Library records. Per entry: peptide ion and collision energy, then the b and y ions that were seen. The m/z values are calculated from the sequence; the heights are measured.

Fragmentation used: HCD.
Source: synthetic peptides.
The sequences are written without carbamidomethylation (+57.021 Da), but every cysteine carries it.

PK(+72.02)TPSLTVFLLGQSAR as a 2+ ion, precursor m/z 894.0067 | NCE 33
175.119: 7 y1, 246.156: 1 y2, 298.176: 73 b2, 333.188: 3 y3, 399.224: 61 b3,
461.247: 1 y4, 518.268: 14 y5, 583.309: 2 b5, 631.352: 8 y6, 694.898: 2 y13²⁺,
696.393: 2 b6, 744.436: 10 y7, 745.422: 4 y14²⁺, 797.440: 1 b7, 845.480: 1 y15²⁺,
891.505: 23 y8, 990.573: 12 y9, 1091.621: 26 y10, 1204.705: 8 y11, 1291.737: 9 y12,
1388.790: 100 y13, 1489.837: 40 y14, 1689.953: 2 y15

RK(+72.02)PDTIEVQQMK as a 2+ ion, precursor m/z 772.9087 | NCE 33
147.113: 88 y1, 278.153: 53 y2, 392.222: 7 b6²⁺, 406.212: 28 y3, 454.277: 8 b3,
456.743: 27 b7²⁺, 506.277: 12 b8²⁺, 534.270: 10 y4, 569.304: 47 b4, 570.306: 33 b9²⁺,
633.339: 17 y5, 634.336: 16 b10²⁺, 670.352: 26 b5, 783.436: 29 b6, 912.479: 100 b7,
976.513: 27 y8, 1011.547: 48 b8, 1139.605: 41 b9, 1267.664: 21 b10

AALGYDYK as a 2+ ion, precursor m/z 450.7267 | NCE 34
143.081: 41 b2, 147.113: 28 y1, 256.166: 3 b3, 310.176: 99 y2, 379.690: 2 y6²⁺,
425.203: 26 y3, 588.266: 16 y4, 645.288: 100 y5, 758.372: 50 y6, 829.409: 12 y7

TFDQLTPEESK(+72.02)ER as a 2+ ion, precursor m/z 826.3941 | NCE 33
175.119: 7 y1, 249.123: 14 b2, 304.162: 1 y2, 364.150: 10 b3, 473.727: 3 y7²⁺,
492.209: 6 b4, 504.278: 1 y3, 524.251: 2 y8²⁺, 591.310: 8 y4, 605.293: 4 b5,
702.336: 1 y11²⁺, 706.341: 2 b6, 720.352: 7 y5, 849.395: 4 y6, 946.448: 100 y7,
1047.495: 47 y8, 1160.579: 17 y9, 1288.638: 4 y10, 1403.665: 9 y11

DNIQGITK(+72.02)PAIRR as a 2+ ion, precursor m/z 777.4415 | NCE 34
175.119: 39 y1, 230.077: 70 b2, 331.220: 3 y2, 343.161: 20 b3, 406.759: 3 y6²⁺,
444.304: 2 y3, 457.283: 2 y7²⁺, 471.220: 4 b4, 513.825: 2 y8²⁺, 528.241: 12 b5,
542.335: 8 y9²⁺, 606.365: 13 y10²⁺, 612.394: 19 y5, 641.325: 2 b6, 662.907: 13 y11²⁺,
719.928: 100 y12²⁺, 742.373: 1 b7, 812.510: 6 y6, 913.558: 13 y7, 1026.642: 5 y8,
1083.663: 19 y9, 1211.722: 11 y10, 1379.764: 10 b12

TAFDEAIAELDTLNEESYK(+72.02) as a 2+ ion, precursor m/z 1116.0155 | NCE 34
173.092: 50 b2, 320.160: 12 b3, 435.187: 38 b4, 564.230: 17 b5, 635.267: 48 b6,
1412.643: 34 y11, 1483.680: 100 y12, 1596.764: 34 y13

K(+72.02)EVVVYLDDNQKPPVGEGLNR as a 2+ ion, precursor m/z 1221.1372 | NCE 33
175.119: 9 y1, 289.162: 3 y2, 330.166: 23 b2, 429.234: 48 b3, 459.267: 12 y4,
528.303: 24 b4, 627.371: 12 b5, 645.331: 10 y6, 790.435: 5 b6, 841.453: 9 y8,
907.955: 3 y16²⁺, 938.505: 100 y9, 1066.600: 14 y10, 1194.659: 3 y11, 1308.702: 10 y12,
1423.729: 9 y13, 1538.756: 14 y14, 1651.840: 8 y15, 1814.903: 13 y16, 1913.972: 6 y17

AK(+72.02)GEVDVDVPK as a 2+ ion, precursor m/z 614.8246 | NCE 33
147.113: 27 y1, 244.166: 100 y2, 272.160: 49 b2, 329.182: 15 b3, 343.234: 17 y3,
386.216: 41 y7²⁺, 458.225: 5 b4, 458.261: 14 y4, 557.293: 3 b5, 557.329: 11 y5,
579.306: 5 y10²⁺, 672.356: 10 y6, 771.425: 14 y7, 886.415: 4 b8, 900.467: 9 y8,
957.489: 85 y9